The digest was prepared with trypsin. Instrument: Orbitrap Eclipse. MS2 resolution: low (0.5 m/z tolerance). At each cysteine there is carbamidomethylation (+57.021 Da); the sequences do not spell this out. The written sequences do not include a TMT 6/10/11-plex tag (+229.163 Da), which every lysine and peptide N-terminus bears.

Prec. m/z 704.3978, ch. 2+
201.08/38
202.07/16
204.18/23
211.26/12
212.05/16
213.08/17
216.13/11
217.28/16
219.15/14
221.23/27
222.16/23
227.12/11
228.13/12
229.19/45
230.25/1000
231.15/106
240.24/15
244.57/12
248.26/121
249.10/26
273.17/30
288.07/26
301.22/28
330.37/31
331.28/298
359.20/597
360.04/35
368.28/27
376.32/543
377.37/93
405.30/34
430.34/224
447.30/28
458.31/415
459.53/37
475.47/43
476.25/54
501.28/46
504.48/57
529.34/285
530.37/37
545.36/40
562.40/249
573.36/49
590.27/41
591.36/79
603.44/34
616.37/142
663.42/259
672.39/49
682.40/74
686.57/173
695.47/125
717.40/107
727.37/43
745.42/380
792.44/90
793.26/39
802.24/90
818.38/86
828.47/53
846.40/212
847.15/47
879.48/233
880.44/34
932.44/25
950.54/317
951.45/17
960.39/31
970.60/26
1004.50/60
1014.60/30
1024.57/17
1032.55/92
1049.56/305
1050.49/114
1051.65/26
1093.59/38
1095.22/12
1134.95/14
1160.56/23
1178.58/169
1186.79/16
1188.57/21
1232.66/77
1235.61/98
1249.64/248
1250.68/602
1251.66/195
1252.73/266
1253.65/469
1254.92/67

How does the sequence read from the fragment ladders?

The precursor m/z of 704.3978 at charge 2+ translates to a neutral mass of 1406.781 Da.

y ladder as read from the C-terminus, with water plus a proton (19.018) as the base:
y1 376.32: +357.30 = K(+229.16)
y2 562.40: +186.08 = W
y3 663.42: +101.02 = T
y4 792.44: +129.02 = E
y5 879.48: +87.04 = S
y6 950.54: +71.06 = A
y7 1049.56: +99.02 = V
MH+ exceeds the last y ion by 358.23, corresponding to E with the terminal +229.16

b series (read from the N-terminus; start 1.007, a proton):
b1 359.20: +358.19 = E with the terminal +229.16
b2 458.31: +99.11 = V
b3 529.34: +71.03 = A
b4 616.37: +87.03 = S
b5 745.42: +129.05 = E
b6 846.40: +100.98 = T
b7 1032.55: +186.15 = W
MH+ less water exceeds the last b ion by 357.23, corresponding to K(+229.16)

Sequence matched: EVASETWK (theoretical mass 1406.781 Da).

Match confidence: 99%
Ions assigned:
y1 376.32
y2 562.40
y3 663.42
y4 792.44
y5 879.48
y6 950.54
y7 1049.56
b1 359.20
b2 458.31
b3 529.34
b4 616.37
b5 745.42
b6 846.40
b7 1032.55
y2-NH3 545.36
y6-H2O 932.44
b5-H2O 727.37
b6-H2O 828.47
b7-H2O 1014.60
a1 331.28
a2 430.34
a3 501.28
a5 717.40
a7 1004.50
precursor-H2O++ 695.47
b1 isotope 360.04
y1 isotope 377.37
b3 isotope 530.37
y4 isotope 793.26
y5 isotope 880.44
y6 isotope 951.45
y7 isotope 1050.49